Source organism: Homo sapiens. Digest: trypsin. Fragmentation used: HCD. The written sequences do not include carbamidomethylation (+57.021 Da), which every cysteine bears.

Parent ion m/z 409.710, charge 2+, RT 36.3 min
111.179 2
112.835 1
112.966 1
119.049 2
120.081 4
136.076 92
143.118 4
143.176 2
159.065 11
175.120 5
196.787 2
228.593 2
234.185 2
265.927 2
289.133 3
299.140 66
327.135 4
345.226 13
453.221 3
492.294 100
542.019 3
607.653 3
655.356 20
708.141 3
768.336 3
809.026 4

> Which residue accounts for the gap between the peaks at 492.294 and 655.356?
The gap is 163.062, which matches tyrosine (Y), residue mass 163.063.

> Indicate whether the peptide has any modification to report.
No.

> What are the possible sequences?
1. YYFAVR - highly likely

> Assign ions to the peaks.
492.294 (y4) | 136.076 (imm. Y) | 299.140 (a2) | 655.356 (y5) | 345.226 (y3) | 175.120 (y1) | 120.081 (imm. F) | 327.135 (b2)

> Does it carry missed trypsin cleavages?
None were missed.

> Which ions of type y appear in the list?
y1, y3, y4 and y5.

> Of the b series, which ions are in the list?
b2.